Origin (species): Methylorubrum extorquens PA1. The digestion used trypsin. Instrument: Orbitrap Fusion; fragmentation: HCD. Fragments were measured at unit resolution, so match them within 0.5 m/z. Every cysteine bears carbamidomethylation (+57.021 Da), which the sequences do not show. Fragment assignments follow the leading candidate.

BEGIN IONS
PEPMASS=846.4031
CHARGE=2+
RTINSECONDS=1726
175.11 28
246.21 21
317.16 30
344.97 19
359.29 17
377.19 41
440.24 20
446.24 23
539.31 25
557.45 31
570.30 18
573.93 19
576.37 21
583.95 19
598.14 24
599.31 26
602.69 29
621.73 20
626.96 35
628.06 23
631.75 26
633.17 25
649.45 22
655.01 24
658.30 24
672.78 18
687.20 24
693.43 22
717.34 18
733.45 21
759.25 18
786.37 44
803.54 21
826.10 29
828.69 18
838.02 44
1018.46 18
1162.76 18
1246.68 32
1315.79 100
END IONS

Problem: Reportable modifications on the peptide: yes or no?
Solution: None.

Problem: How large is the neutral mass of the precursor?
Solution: 1690.792 Da, the result of (m/z minus 1.00728) times 2.

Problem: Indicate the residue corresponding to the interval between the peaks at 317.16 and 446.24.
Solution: Peak-to-peak difference 129.08; matches glutamate (E), residue mass 129.04.

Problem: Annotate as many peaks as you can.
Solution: [(1315.79, "y(13)"), (786.37, "y(7)-NH3"), (377.19, "b(3)"), (1246.68, "b(12)"), (317.16, "y(3)"), (175.11, "y(1)"), (658.30, "y(13)²⁺"), (446.24, "y(4)"), (649.45, "y(13)-H2O²⁺"), (803.54, "y(7)"), (246.21, "y(2)"), (1018.46, "b(10)"), (359.29, "b(3)-H2O")]

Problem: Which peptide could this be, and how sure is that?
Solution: YGRPGASEAEVEEAAR
Confidence: 99%

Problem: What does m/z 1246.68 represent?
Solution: m/z 1246.68, ion b(12), the first 12 residues (YGRPGASEAEVE), charge 1+.

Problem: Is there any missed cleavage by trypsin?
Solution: Zero.